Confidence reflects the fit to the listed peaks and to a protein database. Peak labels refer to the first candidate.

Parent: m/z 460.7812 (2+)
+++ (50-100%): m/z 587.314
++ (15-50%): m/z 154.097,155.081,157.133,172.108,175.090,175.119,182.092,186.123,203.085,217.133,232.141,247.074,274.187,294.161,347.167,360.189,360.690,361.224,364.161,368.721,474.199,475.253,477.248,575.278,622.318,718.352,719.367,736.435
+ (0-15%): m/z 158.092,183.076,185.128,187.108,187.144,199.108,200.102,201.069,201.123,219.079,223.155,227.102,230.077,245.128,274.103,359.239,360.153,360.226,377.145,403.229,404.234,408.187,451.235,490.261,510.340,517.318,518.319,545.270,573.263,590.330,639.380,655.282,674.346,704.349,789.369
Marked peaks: y4 at 510.34, y5 +E at 639.38, y6 +P at 736.44, y6++ at 368.72, b2 +LA at 185.13, a2 at 157.13
Peptide: LAPEHILK [45%] or LAPEHLLK [45%]
Observed mass: 919.548 Da
Probable second peptide in the scan: MDVIDDGR (2+), giving y1 at 175.12, y2 at 232.14, b2 at 247.07, y3 at 347.17, y5 at 575.28, y6 at 674.35, y7 at 789.37

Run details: Species in the dataset: Alteromonas macleodii and Ruegeria pomeroyi DSS-3. The sample: strain: DSS-3; material: cells; medium: acetate. Digestion protease: trypsin. Which instrument? Orbitrap Fusion.